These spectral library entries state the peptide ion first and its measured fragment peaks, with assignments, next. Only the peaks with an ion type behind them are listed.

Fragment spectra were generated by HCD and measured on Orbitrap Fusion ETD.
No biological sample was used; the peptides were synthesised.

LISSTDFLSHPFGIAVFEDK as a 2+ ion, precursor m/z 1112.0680
129.102 4 y1-H2O
147.113 12 y1
199.180 26 a2
227.175 18 b2
262.139 30 y2
314.207 7 b3
373.172 13 y3-H2O
391.181 19 y3
392.142 5 int(FED)
538.253 49 y4
599.307 4 b6-H2O
617.313 12 b6
637.322 21 y5
708.364 24 y6
764.382 13 b7
803.925 12 y14++
804.408 5 y7-NH3
877.460 5 b8
878.464 16 y8
955.470 5 y17++
989.979 5 y18-H2O++
998.991 26 y18++
999.489 35 y18++ isotope
1055.540 6 y19++
1073.570 13 a10
1083.551 25 b10-H2O
1101.550 24 b10
1103.069 15 precursor-H2O++
1103.562 36 precursor-NH3++
1122.582 100 y10
1259.640 24 y11
1346.668 37 y12
1459.738 18 y13
1515.769 6 b14
1606.828 6 y14
P(correct): 99%